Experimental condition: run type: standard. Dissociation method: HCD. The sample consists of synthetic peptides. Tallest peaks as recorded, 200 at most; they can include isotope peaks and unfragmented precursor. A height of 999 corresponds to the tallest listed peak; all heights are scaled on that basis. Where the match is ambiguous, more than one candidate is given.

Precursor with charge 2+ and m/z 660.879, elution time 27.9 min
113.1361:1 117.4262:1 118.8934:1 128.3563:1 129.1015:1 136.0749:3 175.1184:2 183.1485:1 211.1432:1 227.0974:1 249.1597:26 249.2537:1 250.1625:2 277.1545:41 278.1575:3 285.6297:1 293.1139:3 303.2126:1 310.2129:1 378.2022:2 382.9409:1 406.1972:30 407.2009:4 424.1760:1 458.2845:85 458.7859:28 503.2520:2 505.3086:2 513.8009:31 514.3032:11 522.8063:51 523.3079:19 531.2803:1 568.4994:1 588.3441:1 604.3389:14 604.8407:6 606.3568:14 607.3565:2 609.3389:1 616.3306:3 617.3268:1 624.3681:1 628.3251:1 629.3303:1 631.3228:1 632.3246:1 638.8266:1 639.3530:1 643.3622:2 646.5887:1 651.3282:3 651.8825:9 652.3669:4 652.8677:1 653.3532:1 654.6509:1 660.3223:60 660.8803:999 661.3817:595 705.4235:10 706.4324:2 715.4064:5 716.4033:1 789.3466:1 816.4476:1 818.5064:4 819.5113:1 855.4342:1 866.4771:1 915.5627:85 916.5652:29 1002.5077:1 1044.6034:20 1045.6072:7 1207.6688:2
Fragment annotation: y1 +R = 175.1184 | y2 +K = 303.2126 | y4 +TT = 505.3086 | y5 +T = 606.3568 | y6 +V = 705.4235 | y7 +I = 818.5064 | y8 +P = 915.5627 | y8^2 = 458.2845 | y9 +E = 1044.6034 | y9^2 = 522.8063 | y10 +Y = 1207.6688 | y10^2 = 604.3389 | b2 +LY = 277.1545 | b3 +E = 406.1972 | b4 +P = 503.2520 | b5 +I = 616.3306 | b6 +V = 715.4064 | b7 +T = 816.4476 | y5-H2O = 588.3441 | y9-H2O^2 = 513.8009 | a2 = 249.1597 | a3 = 378.2022 | prec-NH3^2 = 652.3669 | prec^2 = 660.8803 | internal PI-CO = 183.1485 | internal PI = 211.1432 | internal YE = 293.1139 | internal PIV = 310.2129 | immonium Y = 136.0749 | a2 isotope = 250.1625 | b2 isotope = 278.1575 | b3 isotope = 407.2009 | y8^2 isotope = 458.7859 | y9-H2O^2 isotope = 514.3032 | y9^2 isotope = 523.3079 | y10^2 isotope = 604.8407 | y5 isotope = 607.3565 | prec-NH3^2 isotope = 652.8677 | prec^2 isotope = 661.3817 | y6 isotope = 706.4324 | b6 isotope = 716.4033 | y7 isotope = 819.5113 | y8 isotope = 916.5652 | y9 isotope = 1045.6072
Likeliest peptide: LYEPIVTTTKR
Certainty: 99%
Mods: none; Elemental formula: C60H101N15O18; Cleavages seen: 9 of 10; Observed mass: 1319.743 Da